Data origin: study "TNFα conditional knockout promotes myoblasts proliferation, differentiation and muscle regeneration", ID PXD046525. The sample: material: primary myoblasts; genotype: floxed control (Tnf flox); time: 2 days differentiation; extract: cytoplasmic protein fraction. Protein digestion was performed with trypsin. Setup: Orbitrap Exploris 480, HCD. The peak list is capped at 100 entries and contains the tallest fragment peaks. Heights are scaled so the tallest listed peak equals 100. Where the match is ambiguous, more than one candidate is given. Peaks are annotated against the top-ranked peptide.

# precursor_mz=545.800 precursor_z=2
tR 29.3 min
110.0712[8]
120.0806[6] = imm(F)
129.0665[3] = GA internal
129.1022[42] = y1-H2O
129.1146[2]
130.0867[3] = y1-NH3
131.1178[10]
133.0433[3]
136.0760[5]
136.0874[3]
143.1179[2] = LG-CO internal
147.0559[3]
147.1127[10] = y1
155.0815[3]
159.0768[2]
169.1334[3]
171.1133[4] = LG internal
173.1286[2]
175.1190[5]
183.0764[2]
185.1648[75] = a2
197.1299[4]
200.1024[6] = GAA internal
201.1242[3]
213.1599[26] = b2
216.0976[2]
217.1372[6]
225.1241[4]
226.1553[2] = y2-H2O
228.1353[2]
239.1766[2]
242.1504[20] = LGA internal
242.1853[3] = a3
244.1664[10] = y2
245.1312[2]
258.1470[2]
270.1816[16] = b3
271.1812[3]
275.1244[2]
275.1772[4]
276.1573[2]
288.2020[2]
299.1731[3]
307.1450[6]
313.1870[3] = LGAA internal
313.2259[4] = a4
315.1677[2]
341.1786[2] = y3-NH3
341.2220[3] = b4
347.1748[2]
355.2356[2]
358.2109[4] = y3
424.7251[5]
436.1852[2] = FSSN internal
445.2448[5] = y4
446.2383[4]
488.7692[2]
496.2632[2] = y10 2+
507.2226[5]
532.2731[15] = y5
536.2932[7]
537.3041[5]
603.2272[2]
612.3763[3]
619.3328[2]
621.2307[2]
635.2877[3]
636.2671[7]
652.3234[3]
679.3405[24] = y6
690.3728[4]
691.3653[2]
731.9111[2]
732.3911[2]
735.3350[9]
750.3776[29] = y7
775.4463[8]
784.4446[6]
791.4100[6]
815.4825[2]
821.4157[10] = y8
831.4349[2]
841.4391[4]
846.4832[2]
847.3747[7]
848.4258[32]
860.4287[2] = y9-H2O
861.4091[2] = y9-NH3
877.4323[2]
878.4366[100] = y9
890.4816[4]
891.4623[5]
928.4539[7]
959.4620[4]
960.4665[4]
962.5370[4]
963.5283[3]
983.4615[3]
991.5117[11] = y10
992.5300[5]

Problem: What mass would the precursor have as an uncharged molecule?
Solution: First m/z − 1.00728, then × 2: 1089.585 Da.

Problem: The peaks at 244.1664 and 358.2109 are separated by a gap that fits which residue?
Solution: It works out to 114.0445, which fits asparagine (N) (residue mass 114.0429).

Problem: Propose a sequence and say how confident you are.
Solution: {"VLGAAFSSNPK": "99%"}

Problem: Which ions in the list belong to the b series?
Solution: b2, b3 and b4.